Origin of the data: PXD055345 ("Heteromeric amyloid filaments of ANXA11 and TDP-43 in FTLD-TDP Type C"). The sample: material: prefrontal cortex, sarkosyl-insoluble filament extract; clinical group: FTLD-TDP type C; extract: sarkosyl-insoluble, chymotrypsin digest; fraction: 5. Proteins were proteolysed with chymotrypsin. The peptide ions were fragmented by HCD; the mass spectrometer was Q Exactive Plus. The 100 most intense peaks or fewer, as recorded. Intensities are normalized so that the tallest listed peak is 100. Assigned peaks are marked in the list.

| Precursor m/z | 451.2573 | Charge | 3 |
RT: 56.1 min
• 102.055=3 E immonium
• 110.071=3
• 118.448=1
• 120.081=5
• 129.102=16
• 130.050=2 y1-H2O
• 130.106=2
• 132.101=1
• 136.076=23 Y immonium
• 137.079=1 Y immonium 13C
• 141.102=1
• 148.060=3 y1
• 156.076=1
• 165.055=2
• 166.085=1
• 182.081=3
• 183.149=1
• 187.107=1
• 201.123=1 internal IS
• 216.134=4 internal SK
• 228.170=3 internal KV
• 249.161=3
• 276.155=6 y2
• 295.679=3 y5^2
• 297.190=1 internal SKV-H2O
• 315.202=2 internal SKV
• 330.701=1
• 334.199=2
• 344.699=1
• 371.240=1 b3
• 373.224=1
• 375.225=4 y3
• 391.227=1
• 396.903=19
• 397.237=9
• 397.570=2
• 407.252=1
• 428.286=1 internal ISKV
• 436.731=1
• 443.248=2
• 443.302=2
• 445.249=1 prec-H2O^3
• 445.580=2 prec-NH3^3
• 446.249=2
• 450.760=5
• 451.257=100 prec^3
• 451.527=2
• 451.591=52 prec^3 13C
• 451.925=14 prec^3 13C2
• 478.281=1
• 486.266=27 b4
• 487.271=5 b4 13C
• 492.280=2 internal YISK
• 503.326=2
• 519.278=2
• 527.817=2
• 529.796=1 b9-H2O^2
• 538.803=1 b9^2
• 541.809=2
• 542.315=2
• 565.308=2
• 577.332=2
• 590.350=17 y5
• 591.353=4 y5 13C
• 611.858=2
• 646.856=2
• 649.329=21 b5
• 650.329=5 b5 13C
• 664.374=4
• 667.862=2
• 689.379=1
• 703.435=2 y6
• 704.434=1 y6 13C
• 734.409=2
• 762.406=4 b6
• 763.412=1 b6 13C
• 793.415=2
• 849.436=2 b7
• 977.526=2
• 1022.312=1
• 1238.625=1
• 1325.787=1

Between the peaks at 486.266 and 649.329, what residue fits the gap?
It works out to 163.063, which fits tyrosine (Y) (residue mass 163.063).

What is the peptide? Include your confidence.
RLTDYISKVKE, very strong

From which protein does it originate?
PRA1 family protein 3 (ARL6IP5, O75915), residues 178 to 188.

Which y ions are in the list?
y1, y2, y3, y5 and y6.

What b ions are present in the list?
b3, b4, b5, b6, b7 and b9.

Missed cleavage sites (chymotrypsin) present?
2, namely after L2 and Y5.